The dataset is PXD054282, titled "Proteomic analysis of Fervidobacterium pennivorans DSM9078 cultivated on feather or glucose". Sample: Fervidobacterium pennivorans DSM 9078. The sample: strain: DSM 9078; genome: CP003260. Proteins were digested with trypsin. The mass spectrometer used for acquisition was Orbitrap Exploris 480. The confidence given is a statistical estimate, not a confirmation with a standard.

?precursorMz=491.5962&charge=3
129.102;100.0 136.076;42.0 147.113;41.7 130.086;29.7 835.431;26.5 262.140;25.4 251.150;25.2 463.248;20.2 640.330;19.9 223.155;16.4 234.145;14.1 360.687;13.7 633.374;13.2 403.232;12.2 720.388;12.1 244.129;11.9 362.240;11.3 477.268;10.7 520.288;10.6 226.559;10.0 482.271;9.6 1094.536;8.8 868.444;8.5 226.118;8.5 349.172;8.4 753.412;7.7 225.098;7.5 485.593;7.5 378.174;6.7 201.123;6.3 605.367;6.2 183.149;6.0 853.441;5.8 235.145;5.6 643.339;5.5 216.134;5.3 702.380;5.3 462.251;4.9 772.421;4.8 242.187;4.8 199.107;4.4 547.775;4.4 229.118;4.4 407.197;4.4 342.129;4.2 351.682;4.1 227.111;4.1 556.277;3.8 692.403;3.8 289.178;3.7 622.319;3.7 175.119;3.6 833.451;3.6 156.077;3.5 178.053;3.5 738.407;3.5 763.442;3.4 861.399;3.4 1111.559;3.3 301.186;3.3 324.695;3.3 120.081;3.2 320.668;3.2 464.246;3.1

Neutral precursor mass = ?
Multiplying (m/z − 1.00728) by 3 gives a neutral mass of 1471.767 Da.

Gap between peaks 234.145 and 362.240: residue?
The separation is 128.095, consistent with lysine (K) at residue mass 128.095.

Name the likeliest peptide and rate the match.
HLKPEDLYDKSK, 0.99

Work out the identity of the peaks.
129.102  y1-18
136.076  immonium Y
147.113  y1
130.086  y1-17
251.150  b2
640.330  y5
223.155  a2
234.145  y2
360.687  b6(2+)
244.129  internal DK
362.240  y3
477.268  y4
1094.536  y9
868.444  y7
753.412  y6
485.593  precursor-18(3+)
201.123  internal DL-28
216.134  y2-18
242.187  internal LK
547.775  y9(2+)
229.118  internal DL
342.129  internal PED
351.682  b6-18(2+)
556.277  b9(2+)
622.319  y5-18
833.451  b7
320.668  y5(2+)
Likely co-fragmented peptide: SRYILSDK [z=2] - y2 262.140, y3 349.172, b4 520.288, b5 633.374, y6 738.407, b7 835.431